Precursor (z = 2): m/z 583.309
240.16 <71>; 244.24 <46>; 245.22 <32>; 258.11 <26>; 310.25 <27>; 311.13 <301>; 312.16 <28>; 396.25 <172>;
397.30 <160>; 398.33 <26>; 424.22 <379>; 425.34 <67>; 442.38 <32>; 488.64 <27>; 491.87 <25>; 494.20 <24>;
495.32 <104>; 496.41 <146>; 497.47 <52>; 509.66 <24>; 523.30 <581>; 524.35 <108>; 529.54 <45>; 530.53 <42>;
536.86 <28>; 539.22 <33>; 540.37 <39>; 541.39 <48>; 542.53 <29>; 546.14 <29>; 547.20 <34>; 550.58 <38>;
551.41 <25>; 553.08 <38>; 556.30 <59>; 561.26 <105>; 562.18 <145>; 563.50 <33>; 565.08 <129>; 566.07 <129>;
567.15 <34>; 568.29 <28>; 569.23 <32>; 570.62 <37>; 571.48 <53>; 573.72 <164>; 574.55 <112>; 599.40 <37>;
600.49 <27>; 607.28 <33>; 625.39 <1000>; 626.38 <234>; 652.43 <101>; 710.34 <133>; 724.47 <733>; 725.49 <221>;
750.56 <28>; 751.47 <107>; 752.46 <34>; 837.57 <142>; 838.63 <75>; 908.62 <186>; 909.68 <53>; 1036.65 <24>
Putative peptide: EQALVEVSYK - 99%
Molecular formula: C52H84N12O18 | Calculated monoisotopic mass: 1164.6027 Da | Matched intensity: 65% | Bonds covered: 8 of 9 | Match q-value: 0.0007 | Measured neutral mass: 1164.603 Da | Order taken from the database: Y9-K10
Identified fragments: 625.39 y5, 724.47 y6, 523.30 b5-H2O, 424.22 b4-H2O, 311.13 b3-H2O, 626.38 y5 iso1, 725.49 y6 iso1, 908.62 y8, 397.30 y3, 496.41 y4, 837.57 y7, 751.47 b7-H2O, 652.43 b6-H2O, 240.16 b2-H2O, 909.68 y8 iso1, 497.47 y4 iso1, 541.39 b5, 442.38 b4, 310.25 y2, 258.11 b2, 398.33 y3 iso1, 1036.65 y9

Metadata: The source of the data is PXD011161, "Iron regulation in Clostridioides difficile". Taxonomy: Clostridioides difficile 050-P50-2011. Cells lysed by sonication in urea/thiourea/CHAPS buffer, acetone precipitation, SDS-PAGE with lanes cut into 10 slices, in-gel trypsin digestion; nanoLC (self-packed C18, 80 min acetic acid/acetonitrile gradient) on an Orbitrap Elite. Sample conditions: material: cells (cytoplasmic proteome); genotype: wild type; treatment: high iron; dose: 15 µM iron; time: exponential growth phase; medium: Clostridium difficile minimal medium (CDMM). The digestion used trypsin. Mass spectrometer LTQ Orbitrap Elite, fragmentation CID. Low-resolution MS/MS; allow 0.5 m/z on fragment masses.